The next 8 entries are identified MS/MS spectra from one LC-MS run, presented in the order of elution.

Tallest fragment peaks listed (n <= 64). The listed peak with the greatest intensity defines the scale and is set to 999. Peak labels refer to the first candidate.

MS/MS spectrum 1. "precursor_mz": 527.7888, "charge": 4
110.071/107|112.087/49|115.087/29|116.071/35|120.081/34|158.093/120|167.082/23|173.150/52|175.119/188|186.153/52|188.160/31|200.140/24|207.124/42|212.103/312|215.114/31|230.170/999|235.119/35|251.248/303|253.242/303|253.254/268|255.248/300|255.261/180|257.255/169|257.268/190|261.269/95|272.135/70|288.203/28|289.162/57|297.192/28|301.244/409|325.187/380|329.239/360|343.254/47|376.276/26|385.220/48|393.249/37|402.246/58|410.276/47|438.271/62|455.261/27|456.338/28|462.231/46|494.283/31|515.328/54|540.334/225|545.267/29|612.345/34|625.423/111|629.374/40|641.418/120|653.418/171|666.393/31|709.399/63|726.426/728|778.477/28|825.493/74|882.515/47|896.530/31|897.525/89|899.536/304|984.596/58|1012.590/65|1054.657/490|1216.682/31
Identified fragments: imm. H = 110.071, imm. R-NH3 = 112.087, imm. F = 120.081, y(1)-NH3 = 158.093, y(1) = 175.119, cleaved tag = 230.170, y(2)-H2O = 272.135, b(1) = 343.254, b(6)++ = 438.271, b(2) = 456.338, y(4) = 462.231, y(5)-CH4SO = 545.267, b(4) = 641.418, b(5) = 778.477, a(7) = 984.596, b(7) = 1012.590, b(9) = 1216.682
Match: (+229.16)-LLANHPHFGVALM(+15.99)TADR
Assignment confidence: high
Alternatives: none
Molecular formula: C91[13C]4H151N26[15N]O25S

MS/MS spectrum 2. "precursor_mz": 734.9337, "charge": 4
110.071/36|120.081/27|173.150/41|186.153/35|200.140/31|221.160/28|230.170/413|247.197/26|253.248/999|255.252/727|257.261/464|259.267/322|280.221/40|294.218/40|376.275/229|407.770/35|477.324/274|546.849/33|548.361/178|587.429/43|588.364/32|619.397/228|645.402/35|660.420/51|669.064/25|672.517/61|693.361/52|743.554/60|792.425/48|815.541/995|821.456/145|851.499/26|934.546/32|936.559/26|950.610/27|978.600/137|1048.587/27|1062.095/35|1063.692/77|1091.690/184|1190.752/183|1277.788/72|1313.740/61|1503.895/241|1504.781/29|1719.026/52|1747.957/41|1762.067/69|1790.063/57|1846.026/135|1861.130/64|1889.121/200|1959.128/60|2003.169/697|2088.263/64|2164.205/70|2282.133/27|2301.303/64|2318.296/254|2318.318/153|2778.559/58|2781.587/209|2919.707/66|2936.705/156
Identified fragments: cleaved tag = 230.170, b(1)++ = 294.218, y(1) = 376.275, y(2) = 477.324, y(3) = 548.361, b(1) = 587.429, y(4) = 619.397, a(2) = 672.517, b(3) = 815.541, y(6) = 821.456, b(11)-NH3++ = 851.499, y(7) = 934.546, b(13)-NH3++ = 936.559, a(4) = 950.610, b(4) = 978.600, y(8) = 1048.587, a(5) = 1063.692, b(5) = 1091.690, b(6) = 1190.752, b(7) = 1277.788, b(9)-NH3 = 1503.895, b(11) = 1719.026, a(12) = 1762.067, b(12) = 1790.063, y(16) = 1846.026, a(13) = 1861.130, b(13) = 1889.121, y(17) = 1959.128, b(14) = 2003.169, b(17)-NH3 = 2301.303, b(17) = 2318.318, p = 2936.705
Match: (+229.16)-K(+229.16)LDYLVSSRPTAVNLSDAATK(+229.16)
Assignment confidence: very high
Alternatives: none
Molecular formula: C122[13C]12H225N30[15N]3O39

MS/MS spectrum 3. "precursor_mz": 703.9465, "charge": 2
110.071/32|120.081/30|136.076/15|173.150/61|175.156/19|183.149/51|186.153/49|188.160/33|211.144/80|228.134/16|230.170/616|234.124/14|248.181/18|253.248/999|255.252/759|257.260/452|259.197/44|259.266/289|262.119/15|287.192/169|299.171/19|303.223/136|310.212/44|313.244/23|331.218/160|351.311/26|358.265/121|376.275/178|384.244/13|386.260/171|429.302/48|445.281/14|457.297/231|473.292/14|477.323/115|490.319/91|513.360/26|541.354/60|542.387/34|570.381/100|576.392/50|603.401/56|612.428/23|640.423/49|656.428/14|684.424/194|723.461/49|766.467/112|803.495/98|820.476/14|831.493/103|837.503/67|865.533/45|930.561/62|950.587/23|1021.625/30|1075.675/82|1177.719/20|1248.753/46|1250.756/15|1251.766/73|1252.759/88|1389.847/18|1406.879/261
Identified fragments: imm. F = 120.081, cleaved tag = 230.170, a(1) = 259.197, b(1) = 287.192, internal-AIN = 299.171, a(2) = 358.265, y(1) = 376.275, b(2) = 386.260, a(3) = 429.302, b(3) = 457.297, y(2) = 477.323, a(4) = 542.387, b(4) = 570.381, y(3) = 576.392, a(5) = 656.428, b(5) = 684.424, y(4) = 723.461, a(6) = 803.495, y(5)-NH3 = 820.476, b(6) = 831.493, y(5) = 837.503, b(7) = 930.561, y(6) = 950.587, y(7) = 1021.625, p = 1406.879
Match: (+229.16)-GVAINFVTK(+229.16)
Assignment confidence: very high
Alternatives: none
Molecular formula: C60[13C]8H113N13[15N]2O16

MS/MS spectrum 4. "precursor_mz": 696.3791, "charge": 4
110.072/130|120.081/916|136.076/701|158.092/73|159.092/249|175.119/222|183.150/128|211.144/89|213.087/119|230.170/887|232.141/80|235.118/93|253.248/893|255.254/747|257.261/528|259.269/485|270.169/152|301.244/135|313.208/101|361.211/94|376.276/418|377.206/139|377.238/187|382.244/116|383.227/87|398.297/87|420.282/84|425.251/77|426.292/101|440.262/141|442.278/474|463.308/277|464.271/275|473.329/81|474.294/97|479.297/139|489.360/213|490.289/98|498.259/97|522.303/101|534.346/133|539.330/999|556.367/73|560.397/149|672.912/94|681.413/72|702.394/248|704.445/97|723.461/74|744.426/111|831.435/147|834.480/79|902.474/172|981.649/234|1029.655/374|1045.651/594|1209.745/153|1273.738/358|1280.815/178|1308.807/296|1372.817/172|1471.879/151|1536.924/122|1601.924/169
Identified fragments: imm. F = 120.081, imm. Y = 136.076, y(1)-NH3 = 158.092, y(1) = 175.119, cleaved tag = 230.170, y(2) = 232.141, y(5)++ = 270.169, b(1) = 377.206, y(4)-NH3 = 425.251, b(2)-CH4SO = 426.292, y(4) = 442.278, b(2) = 490.289, y(5)-NH3 = 522.303, y(5) = 539.330, internal-PTK(+229.16) = 556.367, y(6) = 702.394, y(7) = 831.435, b(5)-CH4SO = 981.649, b(5) = 1045.651
Match: (+229.16)-M(+15.99)IPTK(+229.16)PM(+15.99)VVETFSEYPPLGR
Assignment confidence: very high
Alternatives: none
Molecular formula: C121[13C]8H206N26[15N]2O35S2

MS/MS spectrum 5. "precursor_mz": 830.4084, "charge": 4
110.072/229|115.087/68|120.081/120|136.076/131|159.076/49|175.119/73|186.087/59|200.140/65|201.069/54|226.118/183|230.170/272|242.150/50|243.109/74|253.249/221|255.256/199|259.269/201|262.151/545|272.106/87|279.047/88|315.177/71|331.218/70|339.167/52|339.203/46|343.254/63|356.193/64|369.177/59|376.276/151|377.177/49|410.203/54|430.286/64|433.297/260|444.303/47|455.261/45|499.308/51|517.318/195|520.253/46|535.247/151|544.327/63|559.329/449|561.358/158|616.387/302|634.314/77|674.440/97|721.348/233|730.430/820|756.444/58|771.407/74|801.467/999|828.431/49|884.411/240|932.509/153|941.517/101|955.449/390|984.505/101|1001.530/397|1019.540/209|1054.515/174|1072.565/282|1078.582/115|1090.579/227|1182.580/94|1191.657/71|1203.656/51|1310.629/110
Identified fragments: imm. Y = 136.076, internal-SA = 159.076, y(1) = 175.119, internal-NA = 186.087, cleaved tag = 230.170, internal-IQ = 242.150, internal-GAN = 243.109, y(2) = 262.151, internal-C[+45.9877]E = 279.047, b(1) = 343.254, internal-NIQ = 356.193, y(3) = 377.177, b(2) = 430.286, b(3)-H2O = 499.308, b(3) = 517.318, y(5) = 535.247, b(4) = 616.387, y(6) = 634.314, y(7) = 721.348, b(5) = 730.430, b(6) = 801.467, y(8) = 884.411, b(7) = 932.509, y(9) = 955.449, b(8)-H2O = 1001.530, b(8) = 1019.540, y(10) = 1054.515, b(9)-H2O = 1072.565, b(9) = 1090.579, y(11) = 1182.580, b(10) = 1203.656, y(12) = 1310.629
Match: [+229.1629]-ISSVNAMSALC[+45.9877]EATGANIQQVAYSVGTDSR
Assignment confidence: high
Alternatives: none

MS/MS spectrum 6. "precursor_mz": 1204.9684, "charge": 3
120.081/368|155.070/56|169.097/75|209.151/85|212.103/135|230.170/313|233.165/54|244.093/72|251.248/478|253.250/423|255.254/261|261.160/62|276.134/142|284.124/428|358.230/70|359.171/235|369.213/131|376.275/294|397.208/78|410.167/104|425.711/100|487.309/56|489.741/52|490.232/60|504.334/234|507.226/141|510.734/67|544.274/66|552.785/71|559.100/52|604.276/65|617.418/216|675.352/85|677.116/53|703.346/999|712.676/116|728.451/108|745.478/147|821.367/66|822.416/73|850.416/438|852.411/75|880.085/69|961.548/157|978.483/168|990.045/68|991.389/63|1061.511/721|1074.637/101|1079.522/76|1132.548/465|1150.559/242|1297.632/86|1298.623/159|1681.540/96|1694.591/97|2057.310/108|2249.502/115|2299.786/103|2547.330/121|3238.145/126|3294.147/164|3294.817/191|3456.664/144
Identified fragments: imm. F = 120.081, internal-PA = 169.097, cleaved tag = 230.170, internal-FL-CO = 233.165, internal-NE = 244.093, internal-FL = 261.160, internal-FQ = 276.134, internal-PAD = 284.124, b(1) = 358.230, y(1) = 376.275, internal-PADI = 397.208, y(2)-NH3 = 487.309, internal-FVNE = 490.232, y(2) = 504.334, b(2) = 507.226, internal-PADIF = 544.274, b(3) = 604.276, y(3) = 617.418, a(4) = 675.352, b(4) = 703.346, y(4)-NH3 = 728.451, y(4) = 745.478, a(5) = 822.416, b(5) = 850.416, y(6) = 961.548, b(6) = 978.483, b(7)-H2O = 1061.511, y(7) = 1074.637, b(7) = 1079.522, b(8)-H2O = 1132.548, b(8) = 1150.559, b(9) = 1297.632
Match: [+229.1629]-QC[+45.9877]PVFQTAFLVGSPADIFVNELTDQLQK[+229.1629]
Assignment confidence: high
Alternatives: none

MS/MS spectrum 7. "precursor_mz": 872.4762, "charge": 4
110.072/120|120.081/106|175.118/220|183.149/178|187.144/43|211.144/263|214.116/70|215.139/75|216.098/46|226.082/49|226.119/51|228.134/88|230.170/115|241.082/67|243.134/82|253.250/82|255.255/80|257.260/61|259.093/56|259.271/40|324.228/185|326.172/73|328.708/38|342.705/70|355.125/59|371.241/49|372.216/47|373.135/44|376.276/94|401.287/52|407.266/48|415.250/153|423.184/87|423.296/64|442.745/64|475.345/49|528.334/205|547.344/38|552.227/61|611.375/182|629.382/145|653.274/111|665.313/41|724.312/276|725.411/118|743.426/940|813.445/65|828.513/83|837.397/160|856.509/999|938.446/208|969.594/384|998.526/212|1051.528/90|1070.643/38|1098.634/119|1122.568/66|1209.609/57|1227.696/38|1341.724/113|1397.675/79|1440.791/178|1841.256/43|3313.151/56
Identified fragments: y(1) = 175.118, internal-PL-CO = 183.149, internal-IT-CO = 187.144, internal-PL = 211.144, internal-IT = 215.139, internal-TN = 216.098, internal-QP = 226.119, internal-NI = 228.134, cleaved tag = 230.170, internal-EE-H2O = 241.082, internal-LE = 243.134, internal-EE = 259.093, internal-PLL = 324.228, internal-EEN-H2O = 355.125, internal-EEN = 373.135, b(2) = 415.250, y(3) = 423.184, internal-PLLV = 423.296, b(3) = 528.334, y(4) = 552.227, b(4)-H2O = 611.375, b(4) = 629.382, y(5) = 653.274, y(6) = 724.312, b(5)-H2O = 725.411, b(5) = 743.426, a(6) = 828.513, y(7) = 837.397, b(6) = 856.509, y(8) = 938.446, b(7) = 969.594, y(9) = 1051.528, a(8) = 1070.643, b(8) = 1098.634, y(10) = 1122.568, b(10) = 1341.724, y(13) = 1397.675, b(11) = 1440.791
Match: [+229.1629]-GQITNILEENVVQPLLVSTSAITLATEC[+45.9877]VR
Assignment confidence: high
Alternatives: none

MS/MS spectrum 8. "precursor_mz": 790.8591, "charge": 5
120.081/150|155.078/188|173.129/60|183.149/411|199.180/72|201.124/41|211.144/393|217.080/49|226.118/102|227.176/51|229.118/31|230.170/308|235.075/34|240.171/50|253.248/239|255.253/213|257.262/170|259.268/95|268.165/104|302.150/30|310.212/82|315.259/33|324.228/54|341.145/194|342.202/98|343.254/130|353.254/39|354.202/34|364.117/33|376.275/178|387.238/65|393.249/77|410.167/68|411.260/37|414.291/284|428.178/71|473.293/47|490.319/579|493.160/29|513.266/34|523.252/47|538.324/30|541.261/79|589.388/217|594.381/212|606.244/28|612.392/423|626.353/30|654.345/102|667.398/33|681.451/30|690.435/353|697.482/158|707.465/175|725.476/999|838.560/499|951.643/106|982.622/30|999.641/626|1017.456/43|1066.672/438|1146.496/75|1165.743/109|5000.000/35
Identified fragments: imm. F = 120.081, internal-SL-CO = 173.129, internal-PL-CO = 183.149, internal-IL-CO = 199.180, internal-SL = 201.124, internal-PL = 211.144, internal-SE = 217.080, internal-PQ = 226.118, internal-IL = 227.176, internal-LD = 229.118, cleaved tag = 230.170, internal-M(+15.99)S = 235.075, internal-GPL = 268.165, internal-FGP = 302.150, internal-PIV = 310.212, a(1) = 315.259, internal-PLL = 324.228, internal-PQD = 341.145, internal-LLD = 342.202, b(1) = 343.254, internal-M(+15.99)SE = 364.117, y(1) = 376.275, internal-PIVT = 411.260, b(2) = 414.291, internal-PQDS = 428.178, y(2)-NH3 = 473.293, y(2) = 490.319, internal-M(+15.99)SEE = 493.160, internal-PQDSL = 541.261, y(3) = 589.388, b(4)-H2O = 594.381, b(4) = 612.392, internal-PQDSLI = 654.345, y(4) = 690.435, a(5) = 697.482, b(5)-H2O = 707.465, b(5) = 725.476, b(6) = 838.560, b(7) = 951.643, y(7)-NH3 = 982.622, y(7) = 999.641, b(8) = 1066.672, b(9) = 1165.743
Match: (+229.16)-IAPTILLDVPQDSLIM(+15.99)SEEIFGPLLPIVTVNK(+229.16)
Assignment confidence: high
Alternatives: none
Molecular formula: C177[13C]8H307N37[15N]2O52S

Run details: The sample under study is from Lathyrus oleraceus subsp. oleraceus. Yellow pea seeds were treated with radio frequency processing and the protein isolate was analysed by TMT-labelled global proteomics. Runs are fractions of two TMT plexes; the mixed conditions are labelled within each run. Conditions of this sample: material: seed protein isolate. Enzymatic digestion was performed using trypsin. Measured on Q Exactive.